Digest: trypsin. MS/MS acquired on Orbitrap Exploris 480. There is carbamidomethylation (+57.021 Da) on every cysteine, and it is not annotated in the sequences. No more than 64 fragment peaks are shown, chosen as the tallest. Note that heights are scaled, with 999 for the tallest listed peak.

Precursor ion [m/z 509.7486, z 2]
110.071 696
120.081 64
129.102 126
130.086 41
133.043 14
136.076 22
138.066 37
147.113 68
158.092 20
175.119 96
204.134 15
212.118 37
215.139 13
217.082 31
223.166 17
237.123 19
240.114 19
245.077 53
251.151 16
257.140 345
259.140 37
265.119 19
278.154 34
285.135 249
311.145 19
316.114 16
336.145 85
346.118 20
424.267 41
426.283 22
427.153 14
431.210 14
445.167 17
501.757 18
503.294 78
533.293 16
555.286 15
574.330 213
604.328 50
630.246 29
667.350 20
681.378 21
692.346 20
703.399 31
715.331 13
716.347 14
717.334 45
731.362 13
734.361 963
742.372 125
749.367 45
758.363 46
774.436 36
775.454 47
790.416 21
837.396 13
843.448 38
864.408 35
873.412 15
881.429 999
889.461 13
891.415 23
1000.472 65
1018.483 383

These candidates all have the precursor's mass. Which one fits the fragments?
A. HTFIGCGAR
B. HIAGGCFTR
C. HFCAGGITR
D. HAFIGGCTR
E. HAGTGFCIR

C: HFCAGGITR. Matches (b and y ions) = 2 for A, 3 for B, 8 for C, 2 for D and 2 for E.

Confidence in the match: 99%
Peak labels: 110.07 (imm H); 120.08 (imm F); 133.04 (imm C(cam)); 158.09 (y1-NH3); 175.12 (y1); 215.14 (internal IT); 257.14 (a2); 259.14 (y2-NH3); 285.14 (b2); 346.12 (internal CAGG); 427.15 (b3-H2O); 445.17 (b3); 503.29 (y5); 574.33 (y6); 630.25 (b6); 716.35 (y7-H2O); 717.33 (y7-NH3); 734.36 (y7); 864.41 (y8-NH3); 881.43 (y8); 1018.48 (prec)